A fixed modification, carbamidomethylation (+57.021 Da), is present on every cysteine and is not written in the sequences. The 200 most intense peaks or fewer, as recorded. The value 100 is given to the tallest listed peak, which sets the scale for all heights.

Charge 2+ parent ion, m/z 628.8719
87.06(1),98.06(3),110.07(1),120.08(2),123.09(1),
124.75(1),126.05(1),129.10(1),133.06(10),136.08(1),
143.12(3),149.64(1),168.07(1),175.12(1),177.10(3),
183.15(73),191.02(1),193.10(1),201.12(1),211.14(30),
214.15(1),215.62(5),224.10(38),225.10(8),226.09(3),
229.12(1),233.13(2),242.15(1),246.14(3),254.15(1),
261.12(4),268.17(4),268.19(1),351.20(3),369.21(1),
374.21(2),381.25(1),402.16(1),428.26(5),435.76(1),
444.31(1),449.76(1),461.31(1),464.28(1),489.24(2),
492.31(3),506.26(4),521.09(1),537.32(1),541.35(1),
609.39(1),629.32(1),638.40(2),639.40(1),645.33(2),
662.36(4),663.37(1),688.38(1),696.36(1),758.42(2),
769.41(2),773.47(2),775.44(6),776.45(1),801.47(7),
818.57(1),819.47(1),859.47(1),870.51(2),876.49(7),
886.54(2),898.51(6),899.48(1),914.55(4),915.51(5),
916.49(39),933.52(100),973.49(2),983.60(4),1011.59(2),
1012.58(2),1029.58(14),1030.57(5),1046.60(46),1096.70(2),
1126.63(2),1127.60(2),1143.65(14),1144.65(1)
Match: IPIGTLRPYLN
Probability correct: 99%
Calculated mass: 1255.7289 Da | Precursor error: +0.3 ppm
Fragment annotation:
- y1+ +N, 133.06
- y2+ +L, 246.14
- y4+ +PY, 506.26
- y5+ +R, 662.36
- y7+ +TL, 876.49
- y8+ +G, 933.52
- y9+ +I, 1046.60
- y10+ +P, 1143.65
- b2+ +IP, 211.14
- b4+ +IG, 381.25
- y2-NH3+, 229.12
- y4-NH3+, 489.24
- y5-NH3+, 645.33
- y6-NH3+, 758.42
- y7-NH3+, 859.47
- y8-H2O+, 915.51
- y8-NH3+, 916.49
- y9-NH3+, 1029.58
- y10-NH3+, 1126.63
- a2+, 183.15
- internal-PY-CO, 233.13
- internal-PY, 261.12
- internal-PIG, 268.17
- internal-PIGT, 369.21
- internal-PYL, 374.21
- internal-GTLR, 428.26
- internal-PIGTLR, 638.40
- N immonium, 87.06
- Y immonium, 136.08
- internal-PIGTLR 13C, 639.40
- y10+ 13C, 1144.65

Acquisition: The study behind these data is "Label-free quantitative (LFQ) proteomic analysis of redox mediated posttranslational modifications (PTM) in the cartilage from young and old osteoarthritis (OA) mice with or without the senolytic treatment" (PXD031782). Species of origin: Mus musculus. Conditions of this sample: strain: C57BL/6; material: knee joint cartilage; health: osteoarthritis (anterior cruciate ligament transection). Digestion enzyme: trypsin. The mass spectrometer used for acquisition was Q Exactive HF.